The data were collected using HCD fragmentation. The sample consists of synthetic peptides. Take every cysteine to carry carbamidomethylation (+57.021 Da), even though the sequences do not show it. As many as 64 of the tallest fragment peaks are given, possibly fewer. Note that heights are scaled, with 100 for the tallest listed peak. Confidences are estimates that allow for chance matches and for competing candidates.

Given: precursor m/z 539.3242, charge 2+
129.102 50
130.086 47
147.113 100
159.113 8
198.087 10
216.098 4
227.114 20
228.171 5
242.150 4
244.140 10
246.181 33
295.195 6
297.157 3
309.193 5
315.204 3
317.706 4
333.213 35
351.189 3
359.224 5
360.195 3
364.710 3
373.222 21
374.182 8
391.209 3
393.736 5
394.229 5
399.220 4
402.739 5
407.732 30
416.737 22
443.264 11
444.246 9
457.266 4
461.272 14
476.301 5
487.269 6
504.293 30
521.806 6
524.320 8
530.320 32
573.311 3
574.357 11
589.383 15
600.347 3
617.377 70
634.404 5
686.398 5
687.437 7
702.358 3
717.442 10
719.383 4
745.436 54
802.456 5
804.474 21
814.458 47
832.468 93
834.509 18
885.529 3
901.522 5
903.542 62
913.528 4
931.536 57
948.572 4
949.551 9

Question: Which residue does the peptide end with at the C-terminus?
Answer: Lysine, K.

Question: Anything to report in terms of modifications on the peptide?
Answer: No modification to report.

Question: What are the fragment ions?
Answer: 147.113: y1, 832.468: b7, 617.377: b5, 903.542: a8, 931.536: b8, 745.436: b6, 129.102: y1-H2O, 130.086: y1-NH3, 814.458: b7-H2O, 333.213: y3, 246.181: y2, 530.320: precursor-H2O^2, 407.732: b7-H2O^2, 504.293: b4, 416.737: b7^2, 373.222: b6^2, 804.474: a7, 227.114: b2-NH3, 834.509: y7, 589.383: a5, 461.272: y4, 443.264: y4-H2O, 574.357: y5, 244.140: b2, 717.442: a6, 198.087: internal-QS-H2O, 444.246: y4-NH3, 374.182: b3-NH3, 687.437: y6, 487.269: b4-NH3, 309.193: b5^2, 476.301: a4, 228.171: y2-H2O, 913.528: b8-H2O, 216.098: internal-QS, 242.150: internal-IQ, 457.266: b8-H2O^2, 391.209: b3, 600.347: b5-NH3, 364.710: b6-NH3^2, 315.204: y3-H2O

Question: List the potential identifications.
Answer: SRFLIQSVK (very high)

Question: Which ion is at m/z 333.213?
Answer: m/z 333.213 is labelled y3, which refers to the last 3 residues (SVK), charge 1+.